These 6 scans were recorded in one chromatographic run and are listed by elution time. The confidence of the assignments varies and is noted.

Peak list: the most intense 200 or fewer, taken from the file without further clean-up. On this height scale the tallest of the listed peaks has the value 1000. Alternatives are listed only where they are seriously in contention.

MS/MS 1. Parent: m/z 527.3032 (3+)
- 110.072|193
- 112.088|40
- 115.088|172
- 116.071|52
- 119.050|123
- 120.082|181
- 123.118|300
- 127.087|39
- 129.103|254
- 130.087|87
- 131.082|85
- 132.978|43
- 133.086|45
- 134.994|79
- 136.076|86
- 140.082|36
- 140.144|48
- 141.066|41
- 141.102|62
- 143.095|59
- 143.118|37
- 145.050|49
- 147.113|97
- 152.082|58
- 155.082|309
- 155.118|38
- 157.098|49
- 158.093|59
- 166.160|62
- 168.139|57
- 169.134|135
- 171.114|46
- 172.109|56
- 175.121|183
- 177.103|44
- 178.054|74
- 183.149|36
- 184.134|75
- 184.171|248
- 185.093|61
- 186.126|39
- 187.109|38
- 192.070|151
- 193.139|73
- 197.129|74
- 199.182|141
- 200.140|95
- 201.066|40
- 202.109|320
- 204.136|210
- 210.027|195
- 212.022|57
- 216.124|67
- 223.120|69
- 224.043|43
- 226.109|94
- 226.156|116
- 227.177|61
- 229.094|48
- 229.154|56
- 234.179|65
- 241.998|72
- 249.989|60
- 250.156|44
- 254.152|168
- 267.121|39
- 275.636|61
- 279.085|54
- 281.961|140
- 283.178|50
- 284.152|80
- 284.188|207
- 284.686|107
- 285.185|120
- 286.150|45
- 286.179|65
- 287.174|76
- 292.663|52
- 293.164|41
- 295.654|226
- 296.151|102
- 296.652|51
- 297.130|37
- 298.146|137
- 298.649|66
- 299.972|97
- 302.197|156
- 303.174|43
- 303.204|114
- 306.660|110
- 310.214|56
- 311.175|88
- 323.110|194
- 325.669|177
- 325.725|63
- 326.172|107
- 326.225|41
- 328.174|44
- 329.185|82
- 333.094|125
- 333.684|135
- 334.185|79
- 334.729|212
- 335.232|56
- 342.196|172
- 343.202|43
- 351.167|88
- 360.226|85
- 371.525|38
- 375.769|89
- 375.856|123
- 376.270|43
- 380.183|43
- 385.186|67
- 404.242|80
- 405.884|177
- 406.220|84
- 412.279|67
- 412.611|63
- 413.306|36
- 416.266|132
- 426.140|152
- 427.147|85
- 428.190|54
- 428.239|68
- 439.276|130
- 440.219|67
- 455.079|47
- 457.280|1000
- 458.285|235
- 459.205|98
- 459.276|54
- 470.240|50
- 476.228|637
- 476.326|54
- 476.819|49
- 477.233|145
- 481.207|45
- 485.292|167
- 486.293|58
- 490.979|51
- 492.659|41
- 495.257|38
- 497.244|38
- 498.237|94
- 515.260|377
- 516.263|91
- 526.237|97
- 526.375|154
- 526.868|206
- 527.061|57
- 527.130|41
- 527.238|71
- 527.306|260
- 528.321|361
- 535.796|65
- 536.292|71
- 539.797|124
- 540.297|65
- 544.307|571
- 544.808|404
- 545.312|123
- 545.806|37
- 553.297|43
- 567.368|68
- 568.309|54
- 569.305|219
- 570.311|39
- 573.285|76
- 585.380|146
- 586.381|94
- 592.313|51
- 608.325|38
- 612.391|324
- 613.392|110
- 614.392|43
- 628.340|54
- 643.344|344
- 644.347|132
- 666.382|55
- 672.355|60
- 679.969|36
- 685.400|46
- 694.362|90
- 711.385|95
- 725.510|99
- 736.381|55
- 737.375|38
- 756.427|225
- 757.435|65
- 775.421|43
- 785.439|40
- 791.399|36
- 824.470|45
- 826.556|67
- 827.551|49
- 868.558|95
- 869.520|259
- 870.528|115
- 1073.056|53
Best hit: (cam)-TKNNPVLIGEPGVGK
Assignment confidence: fair
Other possibilities: none
Peak assignments: y(1) at 147.113, y(2) at 204.136, y(4) at 360.226, y(5) at 457.280, y(7) at 643.344, y(8) at 756.427, y(9) at 869.520, b(2) at 287.174, b(4) at 515.260, b(5)^2 at 306.660, b(6) at 711.385, b(7) at 824.470, y(1)-H2O at 129.103, y(1)-NH3 at 130.087, y(2)-H2O at 186.126, y(2)-NH3 at 187.109, y(3)-NH3 at 286.179, y(6)-H2O at 568.309, b(4)-H2O at 497.244, b(4)-NH3 at 498.237, b(5)-NH3^2 at 298.146, b(6)-NH3 at 694.362, a(1) at 131.082, int. PGV at 254.152, int. PVL at 310.214, int. NPV at 311.175, b(5)-NH3^2 13C at 298.649, y(5) 13C at 458.285, b(4) 13C at 516.263, y(7) 13C at 644.347, y(8) 13C at 757.435, y(9) 13C at 870.528

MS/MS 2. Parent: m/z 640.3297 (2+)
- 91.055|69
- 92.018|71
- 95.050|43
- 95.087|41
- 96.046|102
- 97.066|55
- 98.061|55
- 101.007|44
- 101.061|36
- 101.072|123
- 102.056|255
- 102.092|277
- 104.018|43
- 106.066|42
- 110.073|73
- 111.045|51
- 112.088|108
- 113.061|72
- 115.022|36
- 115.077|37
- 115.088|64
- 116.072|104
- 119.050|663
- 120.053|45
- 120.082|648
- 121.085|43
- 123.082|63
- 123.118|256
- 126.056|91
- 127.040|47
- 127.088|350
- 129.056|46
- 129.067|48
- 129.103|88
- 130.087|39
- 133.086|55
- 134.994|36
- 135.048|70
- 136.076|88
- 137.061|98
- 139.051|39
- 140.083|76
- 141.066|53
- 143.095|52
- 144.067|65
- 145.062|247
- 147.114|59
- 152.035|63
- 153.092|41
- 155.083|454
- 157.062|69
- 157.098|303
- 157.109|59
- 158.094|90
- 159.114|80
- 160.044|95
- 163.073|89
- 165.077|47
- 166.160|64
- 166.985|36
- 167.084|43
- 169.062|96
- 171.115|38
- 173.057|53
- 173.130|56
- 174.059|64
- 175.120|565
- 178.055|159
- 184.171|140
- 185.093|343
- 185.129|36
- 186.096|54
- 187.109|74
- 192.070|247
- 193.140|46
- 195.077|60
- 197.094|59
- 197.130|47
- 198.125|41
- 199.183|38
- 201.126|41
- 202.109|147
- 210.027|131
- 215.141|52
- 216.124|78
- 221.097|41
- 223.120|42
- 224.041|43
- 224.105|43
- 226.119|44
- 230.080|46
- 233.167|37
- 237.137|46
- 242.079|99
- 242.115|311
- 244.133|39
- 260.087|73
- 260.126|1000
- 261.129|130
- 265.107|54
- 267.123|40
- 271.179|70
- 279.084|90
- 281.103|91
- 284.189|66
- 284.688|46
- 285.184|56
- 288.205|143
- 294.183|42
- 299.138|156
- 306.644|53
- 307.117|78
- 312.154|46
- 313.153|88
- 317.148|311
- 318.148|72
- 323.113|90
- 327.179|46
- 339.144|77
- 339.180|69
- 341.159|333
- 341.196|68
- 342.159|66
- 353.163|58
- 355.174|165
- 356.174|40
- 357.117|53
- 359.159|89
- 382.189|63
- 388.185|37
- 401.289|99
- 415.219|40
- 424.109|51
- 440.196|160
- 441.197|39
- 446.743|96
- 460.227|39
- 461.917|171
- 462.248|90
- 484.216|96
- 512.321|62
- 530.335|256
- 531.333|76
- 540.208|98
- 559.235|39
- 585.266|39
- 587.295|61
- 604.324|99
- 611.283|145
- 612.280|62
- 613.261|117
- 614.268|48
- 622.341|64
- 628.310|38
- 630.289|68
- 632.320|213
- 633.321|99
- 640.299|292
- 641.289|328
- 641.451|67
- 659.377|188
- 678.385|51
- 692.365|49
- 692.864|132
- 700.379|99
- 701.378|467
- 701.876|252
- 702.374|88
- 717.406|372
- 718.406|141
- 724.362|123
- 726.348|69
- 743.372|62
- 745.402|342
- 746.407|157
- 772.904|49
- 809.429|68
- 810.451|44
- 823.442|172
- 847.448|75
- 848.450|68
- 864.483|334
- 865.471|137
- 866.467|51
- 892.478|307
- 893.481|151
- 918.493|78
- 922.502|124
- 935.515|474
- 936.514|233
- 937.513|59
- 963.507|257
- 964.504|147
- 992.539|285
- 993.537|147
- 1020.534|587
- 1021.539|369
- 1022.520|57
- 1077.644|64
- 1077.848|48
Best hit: RPSGSFIFAGPSG
Assignment confidence: firm
Other possibilities: none
Peak assignments: y(2) at 163.073, y(3) at 260.126, y(4) at 317.148, y(5) at 388.185, b(3) at 341.196, b(6) at 632.320, b(7) at 745.402, b(8) at 892.478, b(8)^2 at 446.743, b(9) at 963.507, b(10) at 1020.534, y(2)-H2O at 145.062, y(3)-H2O at 242.115, y(4)-H2O at 299.138, b(2)-NH3 at 237.137, a(6) at 604.324, a(7) at 717.406, a(8) at 864.483, a(9) at 935.515, a(10) at 992.539, int. AGP at 226.119, int. AGPS at 313.153, immonium R-NH3 at 112.088, immonium F at 120.082, immonium F 13C at 121.085, y(3) 13C at 261.129, y(4) 13C at 318.148, b(6) 13C at 633.321, a(7) 13C at 718.406, b(7) 13C at 746.407, b(8) 13C at 893.481, a(9) 13C at 936.514, a(9) 13C2 at 937.513, b(9) 13C at 964.504, a(10) 13C at 993.537, b(10) 13C at 1021.539

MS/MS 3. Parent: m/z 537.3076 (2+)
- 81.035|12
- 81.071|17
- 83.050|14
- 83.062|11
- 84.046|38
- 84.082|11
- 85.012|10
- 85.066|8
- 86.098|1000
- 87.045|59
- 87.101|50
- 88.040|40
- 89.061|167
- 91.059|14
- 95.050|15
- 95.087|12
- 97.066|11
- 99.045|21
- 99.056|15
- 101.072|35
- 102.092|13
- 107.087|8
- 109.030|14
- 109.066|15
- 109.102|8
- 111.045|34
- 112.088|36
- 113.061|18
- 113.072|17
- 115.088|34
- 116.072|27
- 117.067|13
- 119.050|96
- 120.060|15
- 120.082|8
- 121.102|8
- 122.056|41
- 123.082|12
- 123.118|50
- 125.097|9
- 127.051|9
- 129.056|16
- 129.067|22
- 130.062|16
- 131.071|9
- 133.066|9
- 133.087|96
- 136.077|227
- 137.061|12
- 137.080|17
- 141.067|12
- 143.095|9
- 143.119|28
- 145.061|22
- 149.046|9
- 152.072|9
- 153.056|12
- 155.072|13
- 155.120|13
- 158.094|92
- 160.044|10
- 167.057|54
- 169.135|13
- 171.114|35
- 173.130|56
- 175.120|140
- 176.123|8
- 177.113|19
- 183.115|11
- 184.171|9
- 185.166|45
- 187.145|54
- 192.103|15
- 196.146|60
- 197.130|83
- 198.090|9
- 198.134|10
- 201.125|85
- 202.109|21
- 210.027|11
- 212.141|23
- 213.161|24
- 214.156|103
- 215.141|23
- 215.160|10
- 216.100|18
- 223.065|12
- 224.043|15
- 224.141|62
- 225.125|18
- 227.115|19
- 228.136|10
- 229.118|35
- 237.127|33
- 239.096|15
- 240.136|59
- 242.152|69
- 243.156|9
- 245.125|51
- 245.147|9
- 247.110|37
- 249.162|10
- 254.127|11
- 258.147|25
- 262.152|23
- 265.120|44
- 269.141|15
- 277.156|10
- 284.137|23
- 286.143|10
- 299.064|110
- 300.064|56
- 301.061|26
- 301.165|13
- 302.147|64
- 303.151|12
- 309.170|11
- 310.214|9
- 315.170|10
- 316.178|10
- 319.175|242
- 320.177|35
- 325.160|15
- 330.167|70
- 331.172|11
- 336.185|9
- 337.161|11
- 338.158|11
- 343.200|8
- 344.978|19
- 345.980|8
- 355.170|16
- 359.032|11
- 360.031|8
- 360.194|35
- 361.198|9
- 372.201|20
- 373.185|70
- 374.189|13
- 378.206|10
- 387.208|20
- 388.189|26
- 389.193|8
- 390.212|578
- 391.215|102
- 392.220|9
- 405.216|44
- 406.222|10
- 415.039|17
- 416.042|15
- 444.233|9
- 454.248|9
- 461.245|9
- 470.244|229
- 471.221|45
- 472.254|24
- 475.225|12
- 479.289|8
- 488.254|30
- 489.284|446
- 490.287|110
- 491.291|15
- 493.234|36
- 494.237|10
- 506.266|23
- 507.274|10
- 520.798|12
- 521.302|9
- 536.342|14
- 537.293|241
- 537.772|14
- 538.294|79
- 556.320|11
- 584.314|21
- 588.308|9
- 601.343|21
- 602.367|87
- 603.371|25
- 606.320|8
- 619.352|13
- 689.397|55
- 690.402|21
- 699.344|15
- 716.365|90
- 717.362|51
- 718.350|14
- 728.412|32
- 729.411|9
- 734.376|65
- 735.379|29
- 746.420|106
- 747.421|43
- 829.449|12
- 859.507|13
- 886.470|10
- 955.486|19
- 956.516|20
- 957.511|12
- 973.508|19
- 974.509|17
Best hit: unidentified

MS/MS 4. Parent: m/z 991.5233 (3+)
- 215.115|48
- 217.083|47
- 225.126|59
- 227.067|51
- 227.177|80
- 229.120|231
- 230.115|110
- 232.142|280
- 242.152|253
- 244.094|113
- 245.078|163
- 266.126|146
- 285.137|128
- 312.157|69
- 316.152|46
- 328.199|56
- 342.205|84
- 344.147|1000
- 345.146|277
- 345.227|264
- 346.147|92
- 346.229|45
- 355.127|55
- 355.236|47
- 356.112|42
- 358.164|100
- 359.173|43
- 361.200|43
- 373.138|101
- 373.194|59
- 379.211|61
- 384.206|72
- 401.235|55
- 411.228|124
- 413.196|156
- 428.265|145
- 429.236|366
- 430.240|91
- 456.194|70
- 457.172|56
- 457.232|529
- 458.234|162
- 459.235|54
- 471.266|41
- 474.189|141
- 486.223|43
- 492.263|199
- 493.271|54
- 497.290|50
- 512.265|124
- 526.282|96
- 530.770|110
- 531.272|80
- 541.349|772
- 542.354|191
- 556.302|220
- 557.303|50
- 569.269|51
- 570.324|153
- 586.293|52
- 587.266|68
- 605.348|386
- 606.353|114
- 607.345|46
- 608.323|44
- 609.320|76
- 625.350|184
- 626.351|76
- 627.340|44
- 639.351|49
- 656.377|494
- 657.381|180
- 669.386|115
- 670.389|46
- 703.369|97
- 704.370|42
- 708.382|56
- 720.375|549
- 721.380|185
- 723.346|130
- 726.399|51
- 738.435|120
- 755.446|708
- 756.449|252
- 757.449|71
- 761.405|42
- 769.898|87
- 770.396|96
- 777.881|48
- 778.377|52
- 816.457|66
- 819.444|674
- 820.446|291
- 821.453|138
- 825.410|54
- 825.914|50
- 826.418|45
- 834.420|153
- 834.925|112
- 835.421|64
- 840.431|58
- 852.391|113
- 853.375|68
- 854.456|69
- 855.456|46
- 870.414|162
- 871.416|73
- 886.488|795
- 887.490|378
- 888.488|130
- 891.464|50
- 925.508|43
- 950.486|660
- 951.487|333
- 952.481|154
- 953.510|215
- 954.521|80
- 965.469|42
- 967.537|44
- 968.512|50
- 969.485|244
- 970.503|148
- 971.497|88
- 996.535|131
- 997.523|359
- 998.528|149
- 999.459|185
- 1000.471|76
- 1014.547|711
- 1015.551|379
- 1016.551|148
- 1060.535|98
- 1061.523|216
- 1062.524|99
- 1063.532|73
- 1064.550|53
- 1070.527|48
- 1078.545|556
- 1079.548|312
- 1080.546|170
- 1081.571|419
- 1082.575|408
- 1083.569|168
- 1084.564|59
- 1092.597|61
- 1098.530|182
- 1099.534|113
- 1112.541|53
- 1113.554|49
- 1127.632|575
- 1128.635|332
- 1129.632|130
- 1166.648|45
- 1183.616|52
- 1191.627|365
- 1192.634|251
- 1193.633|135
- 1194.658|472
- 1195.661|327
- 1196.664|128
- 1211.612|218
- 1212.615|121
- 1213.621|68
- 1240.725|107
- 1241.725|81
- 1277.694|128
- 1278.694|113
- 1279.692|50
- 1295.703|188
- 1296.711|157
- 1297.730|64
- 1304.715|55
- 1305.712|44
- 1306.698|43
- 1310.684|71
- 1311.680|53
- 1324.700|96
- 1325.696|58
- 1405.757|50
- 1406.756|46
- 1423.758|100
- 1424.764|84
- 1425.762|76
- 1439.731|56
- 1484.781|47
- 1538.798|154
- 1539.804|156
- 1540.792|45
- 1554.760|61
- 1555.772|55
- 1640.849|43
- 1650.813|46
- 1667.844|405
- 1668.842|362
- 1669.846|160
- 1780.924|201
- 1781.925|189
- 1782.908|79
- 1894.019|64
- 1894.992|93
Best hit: IDDIIVFHQLTQDEIIQMVDLM(ox)IGR isolated at M+1
Assignment confidence: firm
Other possibilities: none
Peak assignments: y(2) at 232.142, y(3) at 345.227, y(4) at 492.263, y(5) at 605.348, y(6) at 720.375, y(7) at 819.444, y(8) at 950.486, y(9) at 1078.545, y(10) at 1191.627, y(11) at 1304.715, b(2) at 229.120, b(3) at 344.147, b(4) at 457.232, b(6) at 669.386, b(7) at 816.457, b(8) at 953.510, b(9) at 1081.571, b(10) at 1194.658, b(11) at 1295.703, b(12) at 1423.758, b(13) at 1538.798, b(13)^2 at 769.898, b(14) at 1667.844, b(14)^2 at 834.420, b(15) at 1780.924, b(16) at 1894.019, y(2)-NH3 at 215.115, y(3)-NH3 at 328.199, y(4)-CH4SO at 428.265, y(5)-CH4SO at 541.349, y(6)-CH4SO at 656.377, y(7)-CH4SO at 755.446, y(8)-CH4SO at 886.488, y(9)-CH4SO at 1014.547, y(9)-H2O at 1060.535, y(9)-NH3 at 1061.523, y(9)-H2O^2 at 530.770, y(10)-CH4SO at 1127.632, y(12)-H2O^2 at 708.382, y(13)-CH4SO at 1484.781, b(9)-NH3 at 1064.550, b(11)-H2O at 1277.694, b(11)-H2O^2 at 639.351, b(12)-H2O at 1405.757, b(14)-NH3 at 1650.813, b(14)-H2O^2 at 825.410, a(3) at 316.152, a(4) at 429.236, int. DE-CO at 217.083, int. DE-H2O at 227.067, int. II at 227.177, int. TQ at 230.115, int. QL at 242.152, int. QD at 244.094, int. DE at 245.078, int. HQ at 266.126, int. FH at 285.137, int. DII at 342.205, int. MVD at 346.147, int. QDE-H2O at 355.127, int. IIQ at 355.236, int. DEI at 358.164, int. QDE at 373.138, int. IQM at 373.194, int. HQL at 379.211, int. VFH at 384.206, int. FHQ at 413.196, int. TQDE at 474.189, int. QDEI at 486.223, int. IVFH at 497.290, int. VFHQ at 512.265, int. FHQL at 526.282, y(3) 13C at 346.229, a(4) 13C at 430.240, b(4) 13C at 458.234, b(4) 13C2 at 459.235, y(4) 13C at 493.271, y(9)-H2O^2 13C at 531.272, y(5)-CH4SO 13C at 542.354, y(5) 13C at 606.353, y(6)-CH4SO 13C at 657.381, b(6) 13C at 670.389, y(6) 13C at 721.380, y(7)-CH4SO 13C at 756.449, y(7)-CH4SO 13C2 at 757.449, b(13)^2 13C at 770.396, y(7) 13C at 820.446, y(7) 13C2 at 821.453, b(14)-H2O^2 13C at 825.914, b(14)-H2O^2 13C2 at 826.418, b(14)^2 13C at 834.925, b(14)^2 13C2 at 835.421, y(8)-CH4SO 13C at 887.490, y(8)-CH4SO 13C2 at 888.488, y(8) 13C at 951.487, b(8) 13C at 954.521, y(9)-CH4SO 13C at 1015.551, y(9)-CH4SO 13C2 at 1016.551, y(9)-NH3 13C at 1062.524, y(9)-NH3 13C2 at 1063.532, y(9) 13C at 1079.548, y(9) 13C2 at 1080.546, b(9) 13C at 1082.575, b(9) 13C2 at 1083.569, b(9) 13C3 at 1084.564, y(10)-CH4SO 13C at 1128.635, y(10)-CH4SO 13C2 at 1129.632, y(10) 13C at 1192.634, y(10) 13C2 at 1193.633, b(10) 13C at 1195.661, b(10) 13C2 at 1196.664, b(11)-H2O 13C at 1278.694, b(11)-H2O 13C2 at 1279.692, b(11) 13C at 1296.711, y(11) 13C at 1305.712, b(12)-H2O 13C at 1406.756, b(12) 13C at 1424.764, b(12) 13C2 at 1425.762, b(13) 13C at 1539.804, b(14) 13C at 1668.842, b(14) 13C2 at 1669.846, b(15) 13C at 1781.925

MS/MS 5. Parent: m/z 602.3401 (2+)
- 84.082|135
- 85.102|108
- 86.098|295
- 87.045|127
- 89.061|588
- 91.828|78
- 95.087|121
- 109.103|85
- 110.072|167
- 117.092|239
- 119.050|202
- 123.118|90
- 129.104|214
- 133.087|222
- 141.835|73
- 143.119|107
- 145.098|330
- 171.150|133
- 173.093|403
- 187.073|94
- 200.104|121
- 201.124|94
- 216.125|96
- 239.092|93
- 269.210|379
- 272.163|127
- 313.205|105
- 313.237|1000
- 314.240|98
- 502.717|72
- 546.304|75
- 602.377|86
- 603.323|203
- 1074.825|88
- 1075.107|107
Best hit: ATKGSADAARVR isolated at M+1
Assignment confidence: speculative
Other possibilities: none
Peak assignments: b(2) at 173.093, a(2) at 145.098, immonium K-NH3 at 84.082

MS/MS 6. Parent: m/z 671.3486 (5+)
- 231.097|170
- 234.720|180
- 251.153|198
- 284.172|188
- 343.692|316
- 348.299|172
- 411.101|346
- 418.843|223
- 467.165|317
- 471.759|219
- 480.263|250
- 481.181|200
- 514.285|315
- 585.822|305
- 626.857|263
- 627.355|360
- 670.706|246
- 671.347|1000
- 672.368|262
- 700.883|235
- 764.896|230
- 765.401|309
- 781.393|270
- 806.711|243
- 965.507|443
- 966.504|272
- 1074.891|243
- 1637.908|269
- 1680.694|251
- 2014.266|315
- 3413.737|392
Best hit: VDILLQGEAVDAFSAIVHKDGASAYGNKM(ox)TSK isolated at M+1
Assignment confidence: tentative
Other possibilities: none
Peak assignments: y(7) at 781.393

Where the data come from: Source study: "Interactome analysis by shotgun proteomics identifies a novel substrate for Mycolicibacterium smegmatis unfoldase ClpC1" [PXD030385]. Source species: Mycolicibacterium smegmatis MC2 155. Anti-FLAG co-IP, SDS-PAGE, in-gel DTT/iodoacetamide and trypsin digestion, C18 desalting; Ultimate 3000 nano-LC, 150-min gradient, Q Exactive Orbitrap, data-dependent top10 HCD. The sample: strain: MC2155; treatment: anti-FLAG co-immunoprecipitation. For digestion, trypsin was used. The instrument in this experiment was Q Exactive.